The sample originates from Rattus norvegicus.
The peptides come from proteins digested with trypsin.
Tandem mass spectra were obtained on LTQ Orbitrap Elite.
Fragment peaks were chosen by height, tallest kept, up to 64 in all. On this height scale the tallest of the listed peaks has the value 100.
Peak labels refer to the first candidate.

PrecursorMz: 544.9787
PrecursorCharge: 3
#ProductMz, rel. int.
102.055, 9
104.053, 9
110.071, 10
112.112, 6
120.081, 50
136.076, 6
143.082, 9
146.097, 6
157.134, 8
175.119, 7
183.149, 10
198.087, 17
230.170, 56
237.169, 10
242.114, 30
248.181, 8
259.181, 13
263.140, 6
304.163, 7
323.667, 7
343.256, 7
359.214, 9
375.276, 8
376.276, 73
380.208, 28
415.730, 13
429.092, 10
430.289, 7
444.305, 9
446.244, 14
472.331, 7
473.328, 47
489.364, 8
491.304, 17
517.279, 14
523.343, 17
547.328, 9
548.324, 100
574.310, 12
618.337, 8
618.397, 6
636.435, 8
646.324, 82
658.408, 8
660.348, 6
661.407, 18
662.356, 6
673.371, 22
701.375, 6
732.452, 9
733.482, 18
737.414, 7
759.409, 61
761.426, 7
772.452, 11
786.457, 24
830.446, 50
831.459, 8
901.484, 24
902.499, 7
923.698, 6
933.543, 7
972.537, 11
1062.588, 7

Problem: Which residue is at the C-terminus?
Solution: That is lysine (K).

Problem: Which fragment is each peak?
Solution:
376.28 y(1)+
491.30 y(2)+
548.32 y(3)+
661.41 y(4)+
732.45 y(5)+
446.24 b(2)+
517.28 b(3)+
646.32 b(4)+
759.41 b(5)+
830.45 b(6)+
901.48 b(7)+
786.46 y(6)-NH3+
143.08 internal AA
102.06 imm(E)
230.17 intact tag

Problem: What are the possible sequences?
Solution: (+229.16)-SEAELAAALGDK(+229.16) (0.99)

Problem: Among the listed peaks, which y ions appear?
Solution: y1, y2, y3, y4 and y5.